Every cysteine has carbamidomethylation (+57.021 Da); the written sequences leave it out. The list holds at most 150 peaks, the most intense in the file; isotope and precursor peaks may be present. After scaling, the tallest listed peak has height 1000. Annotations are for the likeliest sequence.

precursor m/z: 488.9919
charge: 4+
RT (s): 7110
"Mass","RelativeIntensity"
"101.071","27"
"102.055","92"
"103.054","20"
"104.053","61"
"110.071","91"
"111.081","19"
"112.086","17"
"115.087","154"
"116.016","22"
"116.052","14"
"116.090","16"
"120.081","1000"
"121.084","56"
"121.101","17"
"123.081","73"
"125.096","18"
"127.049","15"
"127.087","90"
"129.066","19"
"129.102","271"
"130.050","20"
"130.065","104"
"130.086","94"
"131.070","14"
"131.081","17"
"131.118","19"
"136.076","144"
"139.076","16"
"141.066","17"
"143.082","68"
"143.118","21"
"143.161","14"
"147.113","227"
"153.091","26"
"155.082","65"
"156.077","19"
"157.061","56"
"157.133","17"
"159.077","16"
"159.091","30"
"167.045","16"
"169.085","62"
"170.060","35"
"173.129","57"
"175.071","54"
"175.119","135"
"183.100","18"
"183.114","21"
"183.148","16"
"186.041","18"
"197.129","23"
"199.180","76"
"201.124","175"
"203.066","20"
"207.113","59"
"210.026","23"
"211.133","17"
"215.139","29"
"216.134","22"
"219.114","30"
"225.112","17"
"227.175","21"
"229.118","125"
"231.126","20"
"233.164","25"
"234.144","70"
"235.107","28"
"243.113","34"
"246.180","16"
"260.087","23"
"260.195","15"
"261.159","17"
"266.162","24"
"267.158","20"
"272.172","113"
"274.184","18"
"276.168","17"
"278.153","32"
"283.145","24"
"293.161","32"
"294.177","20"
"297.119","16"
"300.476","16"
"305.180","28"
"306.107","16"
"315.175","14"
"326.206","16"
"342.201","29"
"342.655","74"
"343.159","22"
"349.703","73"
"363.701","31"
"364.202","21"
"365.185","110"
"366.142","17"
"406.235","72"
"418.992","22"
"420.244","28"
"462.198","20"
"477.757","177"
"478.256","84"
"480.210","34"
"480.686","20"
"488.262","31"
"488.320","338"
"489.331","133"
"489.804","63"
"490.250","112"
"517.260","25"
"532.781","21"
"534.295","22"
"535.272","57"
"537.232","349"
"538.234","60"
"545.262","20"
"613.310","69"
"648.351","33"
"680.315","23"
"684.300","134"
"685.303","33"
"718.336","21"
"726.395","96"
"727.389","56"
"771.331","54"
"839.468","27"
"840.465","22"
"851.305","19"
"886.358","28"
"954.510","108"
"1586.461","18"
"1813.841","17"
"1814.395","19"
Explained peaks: [(147.113, "y1 +K"), (278.153, "y2 +M"), (365.185, "y3 +S"), (183.100, "y3++"), (480.210, "y4 +D"), (537.232, "y5 +G"), (684.300, "y6 +F"), (342.655, "y6++"), (771.331, "y7 +S"), (886.358, "y8 +N[Deamidated]"), (266.162, "b2 +KH"), (613.310, "b5 +EAF"), (726.395, "b6 +L"), (363.701, "b6++"), (839.468, "b7 +L"), (420.244, "b7++"), (954.510, "b8 +D"), (477.757, "b8++"), (534.295, "b9++ +L"), (129.102, "y1-H2O"), (130.086, "y1-NH3"), (462.198, "y4-H2O"), (225.112, "b4-NH3++"), (175.071, "int(N[Deamidated]S-CO)"), (199.180, "int(LL-CO)"), (201.124, "int(LD-CO)"), (203.066, "int(N[Deamidated]S)"), (207.113, "int(SF-CO)"), (219.114, "int(AF)"), (227.175, "int(LL)"), (229.118, "int(LD)"), (233.164, "int(FL-CO)"), (235.107, "int(SF)"), (260.087, "int(GDS)"), (261.159, "int(FL)"), (342.201, "int(LLD)"), (102.055, "imm. E"), (104.053, "imm. M"), (110.071, "imm. H"), (120.081, "imm. F"), (121.084, "imm. F 13C"), (343.159, "y6++ 13C"), (364.202, "b6++ 13C"), (478.256, "b8++ 13C"), (538.234, "y5 13C"), (685.303, "y6 13C"), (840.465, "b7 13C")]
Putative peptide: KHEAFLLDLN[Deamidated]SFGDSMK
Certainty: 0.99
PTMs: deamidation on N10
Monoisotopic mass: 1951.9350 Da
Mass error: +1.8 ppm
Backbone bonds with an ion: 13 of 16
Protein match: Spectrin alpha chain, erythrocytic 1 (SPTA1, P02549)
Protein positions: 940-956
Observed mass: 1951.938 Da

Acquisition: The sample originates from Homo sapiens. Recorded for this sample: strain: primary erythroid progenitor (CFU-E) cells; material: whole cell lysate; clinical group: healthy donor; treatment: unstimulated, growth factor deprived; method: label-free LC-MS/MS, Q Exactive. Proteins were subjected to digestion with trypsin. Method used for fragmentation: HCD.